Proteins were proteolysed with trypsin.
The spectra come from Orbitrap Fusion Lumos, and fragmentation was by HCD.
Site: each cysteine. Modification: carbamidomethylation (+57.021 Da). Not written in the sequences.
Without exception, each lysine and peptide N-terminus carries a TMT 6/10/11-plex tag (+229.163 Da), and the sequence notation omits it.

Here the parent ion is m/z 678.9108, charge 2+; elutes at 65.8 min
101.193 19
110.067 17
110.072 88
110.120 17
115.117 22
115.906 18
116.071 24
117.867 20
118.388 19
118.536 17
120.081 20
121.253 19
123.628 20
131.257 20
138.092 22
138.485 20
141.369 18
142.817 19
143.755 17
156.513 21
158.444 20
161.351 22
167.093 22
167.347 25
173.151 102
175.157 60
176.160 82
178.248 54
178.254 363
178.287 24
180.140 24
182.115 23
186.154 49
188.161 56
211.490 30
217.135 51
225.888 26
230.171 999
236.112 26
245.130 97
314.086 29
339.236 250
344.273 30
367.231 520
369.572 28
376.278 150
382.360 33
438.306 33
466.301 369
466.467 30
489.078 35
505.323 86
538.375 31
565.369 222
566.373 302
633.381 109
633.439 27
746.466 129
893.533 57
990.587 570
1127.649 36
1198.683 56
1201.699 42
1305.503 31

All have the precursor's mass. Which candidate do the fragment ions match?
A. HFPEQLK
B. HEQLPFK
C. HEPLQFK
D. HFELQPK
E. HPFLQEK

HPFLQEK, labeled E. b and y ions with a match: 4 for A, 3 for B, 3 for C, 3 for D and 7 for E.

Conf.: confident, 99%
Matched peaks: 110.07 is immonium H, 120.08 is immonium F, 230.17 is whole tag, 339.24 is a1, 367.23 is b1, 376.28 is y1, 505.32 is y2, 633.38 is y3, 746.47 is y4, 893.53 is y5, 990.59 is y6